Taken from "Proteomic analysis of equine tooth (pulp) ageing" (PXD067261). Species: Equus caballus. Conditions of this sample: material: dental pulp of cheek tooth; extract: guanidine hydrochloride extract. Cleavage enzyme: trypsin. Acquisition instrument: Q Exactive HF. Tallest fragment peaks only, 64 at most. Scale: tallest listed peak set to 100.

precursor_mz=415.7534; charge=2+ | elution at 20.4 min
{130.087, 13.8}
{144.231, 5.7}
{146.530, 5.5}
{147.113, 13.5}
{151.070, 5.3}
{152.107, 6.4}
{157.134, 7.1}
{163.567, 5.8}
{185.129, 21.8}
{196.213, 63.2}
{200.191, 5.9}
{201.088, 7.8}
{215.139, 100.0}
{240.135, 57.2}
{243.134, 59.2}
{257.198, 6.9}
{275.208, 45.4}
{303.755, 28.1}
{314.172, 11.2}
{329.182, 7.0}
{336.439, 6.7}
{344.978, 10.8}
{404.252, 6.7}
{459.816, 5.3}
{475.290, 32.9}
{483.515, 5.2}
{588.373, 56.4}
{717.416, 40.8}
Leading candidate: LELAEKK
Estimated probability: 98%
Modified residues: none; Formula: C37H67N9O12; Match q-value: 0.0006; Measured neutral mass: 829.492 Da; Order not shown by the fragments: none
Peak annotations:
y1-NH3	130.09
y1	147.11
internal-LA-CO	157.13
internal-LA	185.13
internal-AE	201.09
a2	215.14
b2	243.13
y2-H2O	257.20
y2	275.21
internal-ELA	314.17
internal-AEK	329.18
y3	404.25
y4	475.29
y5	588.37
y6	717.42